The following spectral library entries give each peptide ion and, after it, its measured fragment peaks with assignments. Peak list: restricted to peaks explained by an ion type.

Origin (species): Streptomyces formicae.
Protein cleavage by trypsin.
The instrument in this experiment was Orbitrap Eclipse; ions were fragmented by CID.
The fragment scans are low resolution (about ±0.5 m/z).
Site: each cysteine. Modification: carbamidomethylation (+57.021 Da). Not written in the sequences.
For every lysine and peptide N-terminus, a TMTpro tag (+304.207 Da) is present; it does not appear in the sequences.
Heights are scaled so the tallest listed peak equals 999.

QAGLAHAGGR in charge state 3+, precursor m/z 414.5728
249.1 692 y5++
284.7 294 y6++
289.1 288 y3+
341.2 153 y7++
360.2 999 y4+
432.7 701 b6-H2O++
433.3 171 b1+
441.8 501 b6++
477.2 366 b7++
497.3 709 y5+
534.4 182 b9++
561.3 557 b3+
562.4 162 b3+ iso1
568.3 391 y6+
674.4 388 b4+
745.4 431 b5+
Reliability: firm, 99%

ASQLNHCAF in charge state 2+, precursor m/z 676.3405
478.3 202 b6++
534.3 117 y4+
558.2 703 b7++
591.4 59 b3+
593.9 999 b8++
667.3 157 prec-H2O++
704.5 97 b4+
818.5 237 b5+
955.6 208 b6+
Reliability: firm, 99%

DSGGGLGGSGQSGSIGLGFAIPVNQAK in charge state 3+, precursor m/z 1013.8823
451.3 51 y1+
480.9 146 y6++
522.3 33 y2+
674.9 32 y10++
760.0 29 y12++
764.5 72 y4+
789.9 55 b16++
791.4 121 b6+
848.5 54 b7+
875.1 100 b18++
932.4 146 y16++
939.5 46 b19-H2O++
948.5 86 b19++
960.6 999 y6+
961.5 348 y6+ iso1
975.0 99 b20-H2O++
984.0 214 b20++
992.5 47 b9+
993.6 29 b9+ iso1
1031.9 87 b21-H2O++ or b21-NH3++
1040.5 151 b21++
1073.7 115 y7+
1074.6 61 y7+ iso1
1125.1 33 y21++
1144.7 54 y8+
1177.6 95 b11+
1264.6 32 b12+
1295.1 33 b26++
1321.7 27 b13+
1348.8 52 y10+
1408.6 27 b14+
1518.9 32 y12+
1521.7 138 b15+
1522.7 74 b15+ iso1
1691.8 56 b17+
Reliability: firm, 99%

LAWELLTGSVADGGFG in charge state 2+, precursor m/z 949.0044
418.3 103 b1+
452.2 111 y5+
489.3 113 b2+
523.2 255 y6+
622.3 155 y7+
675.4 116 b3+
691.3 64 y8-H2O+
709.4 138 y8+
766.4 325 y9+
767.3 47 y9+ iso1
804.5 207 b4+
849.4 83 y10-H2O+
867.4 476 y10+
868.4 87 y10+ iso1
917.6 490 b5+
980.5 163 y11+
1030.6 999 b6+
1031.6 84 b6+ iso1
1093.5 123 y12+
1131.7 712 b7+
1132.6 109 b7+ iso1
1188.7 252 b8+
1222.5 74 y13+
1275.7 348 b9+
1276.7 50 b9+ iso1
1356.8 398 b10-H2O+
1374.8 448 b10+
1375.8 57 b10+ iso1
1408.6 87 y14+
1445.9 342 b11+
1446.8 65 b11+ iso1
1479.7 119 y15+
1560.8 177 b12+
1561.9 51 b12+ iso1
Reliability: firm, 99%